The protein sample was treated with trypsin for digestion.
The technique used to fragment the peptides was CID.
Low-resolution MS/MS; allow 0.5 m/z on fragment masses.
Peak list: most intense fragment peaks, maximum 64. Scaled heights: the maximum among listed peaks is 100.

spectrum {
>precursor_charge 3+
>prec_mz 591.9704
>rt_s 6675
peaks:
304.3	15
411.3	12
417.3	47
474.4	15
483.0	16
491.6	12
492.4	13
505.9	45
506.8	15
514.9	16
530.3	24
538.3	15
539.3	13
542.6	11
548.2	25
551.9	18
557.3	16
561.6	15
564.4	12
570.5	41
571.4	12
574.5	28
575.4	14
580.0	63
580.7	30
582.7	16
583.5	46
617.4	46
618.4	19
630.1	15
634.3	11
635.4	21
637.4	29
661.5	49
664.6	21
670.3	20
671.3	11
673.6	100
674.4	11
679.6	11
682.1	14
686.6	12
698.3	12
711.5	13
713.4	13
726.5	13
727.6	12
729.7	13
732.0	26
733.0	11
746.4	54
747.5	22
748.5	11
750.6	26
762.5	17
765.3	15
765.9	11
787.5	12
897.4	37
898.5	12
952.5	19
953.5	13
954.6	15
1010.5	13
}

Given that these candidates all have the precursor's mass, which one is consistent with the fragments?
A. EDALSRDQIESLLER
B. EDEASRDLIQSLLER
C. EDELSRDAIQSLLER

EDALSRDQIESLLER, candidate A.

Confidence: 99%
Ions assigned: y(2)+ 304.3, b(4)-H2O+ 411.3, y(3)+ 417.3, b(9)-H2O++ 505.9, b(9)++ 514.9, y(4)+ 530.3, y(9)++ 551.9, b(10)-H2O++ 570.5, y(5)+ 617.4, y(5)+ iso1 618.4, y(10)++ 630.1, y(11)++ 673.6, b(12)++ 679.6, y(6)+ 746.4, y(6)+ iso1 747.5